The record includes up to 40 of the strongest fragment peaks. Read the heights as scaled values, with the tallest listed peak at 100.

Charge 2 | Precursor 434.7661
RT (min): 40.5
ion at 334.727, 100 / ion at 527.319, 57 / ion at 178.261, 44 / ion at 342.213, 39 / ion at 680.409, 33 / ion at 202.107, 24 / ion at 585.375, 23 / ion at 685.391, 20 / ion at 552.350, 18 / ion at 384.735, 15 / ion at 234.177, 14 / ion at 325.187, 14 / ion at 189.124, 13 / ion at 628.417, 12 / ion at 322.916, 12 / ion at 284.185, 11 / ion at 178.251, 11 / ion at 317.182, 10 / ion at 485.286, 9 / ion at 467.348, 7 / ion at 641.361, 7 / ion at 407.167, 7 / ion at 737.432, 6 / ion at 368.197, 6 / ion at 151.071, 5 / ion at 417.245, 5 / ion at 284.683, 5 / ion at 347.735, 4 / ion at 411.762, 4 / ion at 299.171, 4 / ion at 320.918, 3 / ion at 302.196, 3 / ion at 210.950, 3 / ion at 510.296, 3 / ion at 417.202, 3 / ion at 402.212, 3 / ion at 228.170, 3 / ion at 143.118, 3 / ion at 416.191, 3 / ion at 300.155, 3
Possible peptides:
1) KVNPIQGL (prob. 99%)
Modifications: none
Monoisotopic mass: 867.5178 Da
Error: -0.2 ppm
Intensity explained: 37%
Bond coverage: 5 of 7
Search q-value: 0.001
Protein: Cytochrome c oxidase subunit 4 isoform 1, mitochondrial (COX4I1, P13073)
Location: 149-156
Species: Homo sapiens
Neutral mass: 867.518 Da
Residues whose order the peaks leave open: K1-V2, P4-I5
Fragment matches: y5 at 527.319; b3 at 342.213; b6 at 680.409; b5 at 552.350; b3-NH3 at 325.187; y2 at 189.124; y3 at 317.182; y6 at 641.361; b7 at 737.432; y3-H2O at 299.171; y5-NH3 at 510.296; b2 at 228.170; y3-NH3 at 300.155

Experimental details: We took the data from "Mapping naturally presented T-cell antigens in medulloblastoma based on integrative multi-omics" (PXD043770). The biological material was derived from Homo sapiens. The sample: material: brain tumor tissue; clinical group: medulloblastoma; extract: HLA class I immunoprecipitation (W6/32). Proteolytic digestion was not part of the sample preparation. Data were collected with CID fragmentation on Orbitrap Fusion Lumos.